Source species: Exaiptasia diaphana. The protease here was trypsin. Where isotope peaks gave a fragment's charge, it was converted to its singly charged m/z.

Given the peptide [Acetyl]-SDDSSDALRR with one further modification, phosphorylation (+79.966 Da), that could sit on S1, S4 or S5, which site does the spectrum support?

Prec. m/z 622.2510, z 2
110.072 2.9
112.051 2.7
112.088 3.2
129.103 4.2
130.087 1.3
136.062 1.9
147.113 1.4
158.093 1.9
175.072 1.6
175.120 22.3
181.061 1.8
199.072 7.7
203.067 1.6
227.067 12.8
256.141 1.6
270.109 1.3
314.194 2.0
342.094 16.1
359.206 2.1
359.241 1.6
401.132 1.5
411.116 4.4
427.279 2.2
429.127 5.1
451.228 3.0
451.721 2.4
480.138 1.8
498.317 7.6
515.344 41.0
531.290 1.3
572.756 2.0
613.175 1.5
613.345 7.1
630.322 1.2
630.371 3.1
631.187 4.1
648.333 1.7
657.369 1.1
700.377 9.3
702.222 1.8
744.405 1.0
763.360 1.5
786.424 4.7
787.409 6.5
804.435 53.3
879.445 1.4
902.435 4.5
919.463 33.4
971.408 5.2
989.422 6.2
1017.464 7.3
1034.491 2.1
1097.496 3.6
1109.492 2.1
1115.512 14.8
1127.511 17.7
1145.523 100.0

Assigned site S1: [Acetyl]-S[Phospho]DDSSDALRR. The site that agrees with y7 at 804.435, y8 at 919.463 and y9 at 1034.491 is S1 and not S4. It is S1, and not S5, that fits y7 at 804.435, y8 at 919.463 and y9 at 1034.491.

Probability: 0.99
What each peak is:
- 804.435: y7
- 515.344: y4
- 919.463: y8
- 175.120: y1
- 342.094: b3-98
- 227.067: b2-98
- 700.377: y6-17
- 498.317: y4-17
- 1017.464: y9-17
- 613.345: y5-17
- 787.409: y7-17
- 971.408: b9-98
- 429.127: b4-98
- 786.424: y7-18
- 902.435: y8-17
- 631.187: b6-98
- 112.088: imm R-17
- 630.371: y5
- 451.228: y8-18^2
- 451.721: y8-17^2
- 427.279: y3-17
- 1034.491: y9
- 359.206: y6^2
- 314.194: y2-17
- 158.093: y1-17
- 702.222: b7-98
- 203.067: internal-DS
- 175.072: internal-SS